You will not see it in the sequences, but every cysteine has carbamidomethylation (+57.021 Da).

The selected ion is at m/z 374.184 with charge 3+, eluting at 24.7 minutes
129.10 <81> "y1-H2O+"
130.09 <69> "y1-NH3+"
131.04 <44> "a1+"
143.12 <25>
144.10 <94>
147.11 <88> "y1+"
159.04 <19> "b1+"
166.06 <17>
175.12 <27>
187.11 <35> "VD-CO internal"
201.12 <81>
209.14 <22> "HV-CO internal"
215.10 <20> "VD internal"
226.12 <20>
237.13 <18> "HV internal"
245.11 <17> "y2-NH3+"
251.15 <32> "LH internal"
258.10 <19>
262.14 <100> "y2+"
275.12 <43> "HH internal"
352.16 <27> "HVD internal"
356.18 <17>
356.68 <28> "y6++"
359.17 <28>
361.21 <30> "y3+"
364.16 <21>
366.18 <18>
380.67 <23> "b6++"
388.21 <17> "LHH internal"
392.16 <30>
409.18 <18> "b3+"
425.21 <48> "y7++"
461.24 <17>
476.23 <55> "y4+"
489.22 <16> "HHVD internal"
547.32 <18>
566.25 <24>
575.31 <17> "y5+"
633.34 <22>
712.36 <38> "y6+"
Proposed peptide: [Carbamyl]-DLHHVDVDK
Est. probability: 99%
Mods: carbamylation on the N-terminus
Formula: C47H73N15O17
Cleavages seen: 8 of 8
From protein: Titin (TTN, Q8WZ42)
Neutral mass: 1119.530 Da
Order not shown by the fragments: none

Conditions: Organism: Homo sapiens. Experimental condition: clinical group: histologically normal; time: adult; material: heart; extract: basic reversed-phase peptide fractionation; method: basic reversed-phase fractionation, LTQ Orbitrap Elite; fraction: 13. Enzymatic digestion was performed using trypsin. Frag. method: HCD.